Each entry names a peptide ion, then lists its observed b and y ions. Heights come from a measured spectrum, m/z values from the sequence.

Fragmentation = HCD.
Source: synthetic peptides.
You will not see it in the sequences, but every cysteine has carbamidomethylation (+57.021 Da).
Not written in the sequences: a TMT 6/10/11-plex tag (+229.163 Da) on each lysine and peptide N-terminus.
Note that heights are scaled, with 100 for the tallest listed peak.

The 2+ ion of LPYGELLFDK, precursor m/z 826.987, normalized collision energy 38
343.254 100 b_1
376.276 81 y_1
440.307 4 b_2
491.303 20 y_2
603.370 5 b_3
638.371 35 y_3
655.863 4 y_9^2+
660.392 4 b_4
751.455 20 y_4
789.434 15 b_5
864.539 13 y_5
902.518 10 b_6
993.582 3 y_6
1015.603 7 b_7
1050.603 13 y_7
1162.671 2 b_8
1213.667 5 y_8
1277.698 7 b_9
1310.719 42 y_9

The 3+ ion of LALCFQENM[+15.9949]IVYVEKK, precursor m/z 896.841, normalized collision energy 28
343.254 50 b_1
367.270 50 y_2^2+
376.276 100 y_1
414.291 50 b_2
481.326 25 y_4^2+
527.375 50 b_3
562.858 50 y_5^2+
612.392 50 y_6^2+
687.406 25 b_4
862.576 50 y_3
961.645 25 y_4
1124.708 50 y_5
1223.776 25 y_6

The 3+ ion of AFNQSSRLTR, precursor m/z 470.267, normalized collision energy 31
175.119 100 y_1
276.167 20 y_2
301.207 52 b_1
316.696 8 y_5^2+
360.212 8 y_6^2+
389.251 44 y_3
424.241 12 y_7^2+
448.276 76 b_2
481.262 12 y_8^2+
510.775 24 b_7^2+
554.797 28 y_9^2+
562.319 80 b_3
567.317 12 b_8^2+
617.841 76 b_9^2+
690.377 24 b_4
777.409 8 b_5

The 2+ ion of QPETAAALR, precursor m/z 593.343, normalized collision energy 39
175.119 58 y_1
288.203 3 y_2
358.229 100 b_1
359.240 21 y_3
414.732 5 y_8^2+
430.277 3 y_4
455.282 1 b_2
501.314 4 y_5
584.324 13 b_3
602.362 16 y_6
685.372 7 b_4
731.405 3 y_7
756.409 11 b_5
827.446 14 b_6
828.457 73 y_8
898.483 15 b_7
1011.567 6 b_8

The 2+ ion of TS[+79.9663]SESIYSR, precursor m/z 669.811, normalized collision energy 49
175.119 100 y_1
262.151 23 y_2
331.218 28 b_1
425.214 17 y_3
538.298 8 y_4
585.248 1 b_3
625.330 24 y_5
714.291 3 b_4
754.373 5 y_6
841.405 4 y_7

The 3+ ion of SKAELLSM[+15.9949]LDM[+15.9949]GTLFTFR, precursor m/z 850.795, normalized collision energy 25
175.119 21 y_1
322.187 9 y_2
373.252 4 b_3^2+
423.235 34 y_3
437.774 32 b_4^2+
494.316 40 b_5^2+
550.858 85 b_6^2+
570.303 21 y_4
594.374 43 b_7^2+
667.891 57 b_8^2+
683.388 17 y_5
724.433 74 b_9^2+
725.839 17 y_12^2+
781.947 100 b_10^2+
784.435 9 y_6
841.457 45 y_7
855.465 19 b_11^2+
883.975 9 b_12^2+
934.499 30 b_13^2+
987.624 15 b_5
988.492 47 y_8
1064.575 26 b_15^2+
1100.708 19 b_6
1103.519 53 y_9
1115.099 9 b_16^2+
1187.740 11 b_7
1188.633 9 b_17^2+
1216.603 21 y_10
1363.638 13 y_11
1450.671 21 y_12

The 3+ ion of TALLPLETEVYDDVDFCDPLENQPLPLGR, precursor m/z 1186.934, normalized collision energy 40
175.119 9 y_1
232.140 12 y_2
331.218 5 b_1
345.224 1 y_3
402.255 19 b_2
442.277 37 y_4
515.339 55 b_3
555.361 2 y_5
628.423 100 b_4
652.414 29 y_6
725.476 3 b_5
780.473 5 y_7
838.560 13 b_6
894.516 12 y_8
967.603 11 b_7
1023.558 7 y_9
1068.650 5 b_8
1136.642 3 y_10
1197.693 12 b_9
1233.695 41 y_11
1296.761 6 b_10
1348.722 5 y_12
1459.825 1 b_11
1508.753 4 y_13
1574.852 1 b_12
1655.821 4 y_14
1689.878 2 b_13
1770.848 3 y_15

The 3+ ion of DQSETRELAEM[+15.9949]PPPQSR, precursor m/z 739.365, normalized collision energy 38
175.119 27 y_1
341.188 13 y_6^2+
345.197 27 b_1
473.256 7 b_2
473.743 13 b_6^2+
487.262 7 y_4
538.265 13 b_7^2+
584.315 20 y_5
594.807 13 b_8^2+
630.325 20 b_9^2+
681.368 100 y_6
689.330 67 b_4
694.846 100 b_10^2+
768.364 33 b_11^2+
790.378 7 b_5